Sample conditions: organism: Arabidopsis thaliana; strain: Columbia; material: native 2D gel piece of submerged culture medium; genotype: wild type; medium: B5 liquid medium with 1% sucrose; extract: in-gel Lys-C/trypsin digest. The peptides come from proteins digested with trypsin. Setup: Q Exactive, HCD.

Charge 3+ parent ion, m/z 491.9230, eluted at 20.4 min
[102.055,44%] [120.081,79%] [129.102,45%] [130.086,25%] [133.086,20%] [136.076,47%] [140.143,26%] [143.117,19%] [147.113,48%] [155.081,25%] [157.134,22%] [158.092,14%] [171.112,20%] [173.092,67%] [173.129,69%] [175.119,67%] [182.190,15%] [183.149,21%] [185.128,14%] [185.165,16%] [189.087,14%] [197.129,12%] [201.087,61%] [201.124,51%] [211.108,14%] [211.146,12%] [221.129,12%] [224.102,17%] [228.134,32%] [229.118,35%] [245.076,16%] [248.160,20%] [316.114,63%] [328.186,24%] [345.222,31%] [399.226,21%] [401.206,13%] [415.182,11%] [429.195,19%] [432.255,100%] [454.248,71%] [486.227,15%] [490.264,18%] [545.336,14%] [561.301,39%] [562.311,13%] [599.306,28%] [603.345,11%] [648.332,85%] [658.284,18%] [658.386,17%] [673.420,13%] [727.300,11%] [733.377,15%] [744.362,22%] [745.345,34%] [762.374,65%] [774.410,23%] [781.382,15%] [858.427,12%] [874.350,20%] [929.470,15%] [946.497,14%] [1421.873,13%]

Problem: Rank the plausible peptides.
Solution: AEDIVAINSESGIR
Confidence: 99%

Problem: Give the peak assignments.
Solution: 432.255 (y4), 648.332 (y6), 175.119 (y1), 173.092 (a2), 762.374 (y7), 316.114 (b3), 201.087 (b2), 102.055 (imm(E)), 561.301 (y5), 745.345 (y7-NH3), 345.222 (y3), 599.306 (b6), 328.186 (internal DIV), 744.362 (y7-H2O), 399.226 (internal DIVA), 429.195 (b4), 929.470 (y9-NH3), 158.092 (y1-NH3), 946.497 (y9), 401.206 (a4), 858.427 (y8-NH3)

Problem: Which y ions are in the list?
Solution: y1, y3, y4, y5, y6, y7 and y9.